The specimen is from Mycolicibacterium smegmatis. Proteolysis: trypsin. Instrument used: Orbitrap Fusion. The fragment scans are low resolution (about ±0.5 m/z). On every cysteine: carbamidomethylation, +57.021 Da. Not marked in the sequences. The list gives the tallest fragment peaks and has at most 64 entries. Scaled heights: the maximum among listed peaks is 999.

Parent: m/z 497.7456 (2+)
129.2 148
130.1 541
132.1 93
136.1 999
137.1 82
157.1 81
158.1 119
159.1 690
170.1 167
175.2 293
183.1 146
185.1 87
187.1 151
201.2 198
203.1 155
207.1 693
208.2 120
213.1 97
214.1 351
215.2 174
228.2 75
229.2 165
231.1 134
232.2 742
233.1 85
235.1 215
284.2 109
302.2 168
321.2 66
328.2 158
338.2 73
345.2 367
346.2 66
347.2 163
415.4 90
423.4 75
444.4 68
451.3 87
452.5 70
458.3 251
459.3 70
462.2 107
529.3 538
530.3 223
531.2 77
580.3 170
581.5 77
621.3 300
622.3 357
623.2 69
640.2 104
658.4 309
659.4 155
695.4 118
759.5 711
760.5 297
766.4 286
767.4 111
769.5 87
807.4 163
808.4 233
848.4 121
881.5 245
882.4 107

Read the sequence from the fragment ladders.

The precursor has m/z 497.7456 and charge 2+, which gives a neutral mass of 993.477 Da.

y series from the C-terminal end, starting value H2O + H+ (19.018):
y1 175.2: +156.2 = R
y2 338.2: +163.0 = Y
y3 451.3: +113.1 = L/I
y4 580.3: +129.0 = E
y5 695.4: +115.1 = D
y6 766.4: +71.0 = A
y7 881.5: +115.1 = D
Gap from the last y ion to MH+: 113.0 = L/I

b ladder, read from the N-terminal end, beginning with a proton (1.007):
b2 229.2: +228.2 = a gap (could be D + L/I, or E + V, or M + P, or N + N, in either order)
b(n) 415.4: +186.2 = a gap (could be W, or A + D, or E + G, or S + V, in either order)

The match is LDADEIYR (calculated mass 993.477 Da). The ladders do not distinguish L from I.

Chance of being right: 99%
Annotation: 136.1 [immonium Y]; 175.2 [y1]; 766.4 [y6]; 881.5 [y7]; 201.2 [a2]; 580.3 [y4]; 229.2 [b2]; 158.1 [y1-NH3]; 695.4 [y5]; 767.4 [y6 isotope]; 882.4 [y7 isotope]; 415.4 [b4]; 451.3 [y3]; 157.1 [y1-H2O]; 581.5 [y4 isotope]; 338.2 [y2]; 321.2 [y2-NH3]